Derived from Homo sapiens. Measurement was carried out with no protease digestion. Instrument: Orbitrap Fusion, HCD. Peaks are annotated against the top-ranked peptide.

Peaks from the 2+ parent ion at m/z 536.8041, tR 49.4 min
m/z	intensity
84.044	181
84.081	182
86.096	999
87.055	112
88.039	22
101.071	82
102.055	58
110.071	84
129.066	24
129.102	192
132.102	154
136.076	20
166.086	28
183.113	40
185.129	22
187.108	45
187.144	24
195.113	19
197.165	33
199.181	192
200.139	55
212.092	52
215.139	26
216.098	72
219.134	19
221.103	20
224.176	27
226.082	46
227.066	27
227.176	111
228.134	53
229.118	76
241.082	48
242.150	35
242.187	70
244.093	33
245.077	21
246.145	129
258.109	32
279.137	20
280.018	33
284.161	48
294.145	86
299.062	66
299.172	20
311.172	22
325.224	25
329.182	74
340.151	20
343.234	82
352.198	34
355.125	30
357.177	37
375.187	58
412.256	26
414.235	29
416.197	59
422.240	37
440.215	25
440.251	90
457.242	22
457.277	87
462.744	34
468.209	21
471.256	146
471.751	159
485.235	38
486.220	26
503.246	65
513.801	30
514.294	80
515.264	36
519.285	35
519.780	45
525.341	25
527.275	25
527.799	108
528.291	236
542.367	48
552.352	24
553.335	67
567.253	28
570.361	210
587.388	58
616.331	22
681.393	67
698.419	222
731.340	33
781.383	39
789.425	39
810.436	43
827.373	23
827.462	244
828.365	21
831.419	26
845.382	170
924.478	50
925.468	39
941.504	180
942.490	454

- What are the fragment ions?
  y1 = 132.102, y2 = 246.145, y3 = 375.187, y4 = 503.246, y5 = 616.331, y7 = 831.419, b2 = 242.187, b3 = 343.234, b4 = 457.277, b5 = 570.361, b6 = 698.419, b7 = 827.462, b7^2+ = 414.235, b8 = 941.504, b8^2+ = 471.256, y2-H2O = 228.134, y2-NH3 = 229.118, y3-H2O = 357.177, y4-H2O = 485.235, y4-NH3 = 486.220, b2-H2O = 224.176, b3-H2O = 325.224, b4-NH3 = 440.251, b5-H2O = 552.352, b5-NH3 = 553.335, b6-NH3 = 681.393, b7-NH3 = 810.436, b8-NH3 = 924.478, b8-NH3^2+ = 462.744, a5 = 542.367, parent-H2O^2+ = 527.799, parent-NH3^2+ = 528.291, LT-CO internal = 187.144, LT internal = 215.139, TN internal = 216.098, EN-H2O internal = 226.082, LQ internal = 242.150, EN internal = 244.093, QE internal = 258.109, LTN-H2O internal = 311.172, LTN internal = 329.182, TNLQ internal = 457.242, E-H2O immonium = 84.044, K-NH3 immonium = 84.081, L/I immonium = 86.096, N immonium = 87.055, Q immonium = 101.071, E immonium = 102.055

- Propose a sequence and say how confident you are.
  KLTNLQENL
Chance of being right: 0.99
Likely interfering peptide: LLNSEVHM(+15.99)L, 2+, precursor 536.28. Ions: b2 = 227.176, y2 = 279.137, y3 = 416.197, y4 = 515.264, y6 = 731.340, y7 = 845.382